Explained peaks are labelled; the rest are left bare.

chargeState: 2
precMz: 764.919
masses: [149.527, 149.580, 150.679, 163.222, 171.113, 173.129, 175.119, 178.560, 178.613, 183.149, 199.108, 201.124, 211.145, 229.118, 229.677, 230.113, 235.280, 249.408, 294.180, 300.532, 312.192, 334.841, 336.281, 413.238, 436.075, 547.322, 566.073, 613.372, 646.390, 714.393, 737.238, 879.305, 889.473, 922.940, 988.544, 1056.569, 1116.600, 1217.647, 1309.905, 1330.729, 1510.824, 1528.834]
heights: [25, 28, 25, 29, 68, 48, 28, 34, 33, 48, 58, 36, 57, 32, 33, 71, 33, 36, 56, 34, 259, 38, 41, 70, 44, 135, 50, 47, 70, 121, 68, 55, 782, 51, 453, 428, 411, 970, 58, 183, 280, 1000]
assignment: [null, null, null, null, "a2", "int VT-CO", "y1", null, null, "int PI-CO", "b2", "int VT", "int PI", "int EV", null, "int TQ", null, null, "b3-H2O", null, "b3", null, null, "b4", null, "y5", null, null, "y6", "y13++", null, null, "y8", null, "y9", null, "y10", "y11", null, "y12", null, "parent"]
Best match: TPITQVNEVTGTLR, confident
Modifications: none
Elemental formula: C65H113N19O23
Theoretical neutral mass: 1527.8257 Da
Intensity explained: 77%
Measured neutral mass: 1527.823 Da
Order not fixed by the main ion series: N7-E8, T10-L13

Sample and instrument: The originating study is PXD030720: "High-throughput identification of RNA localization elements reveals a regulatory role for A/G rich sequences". Sample species: Mus musculus. Experimental condition: material: RNA pull-down eluate from differentiated neuronal cell lysate; extract: desthiobiotinylated RNA affinity purification. Cleavage enzyme: trypsin. Data were collected on Q Exactive HF. Processing: isotope clusters collapsed and converted to charge 1; other peaks left as measured.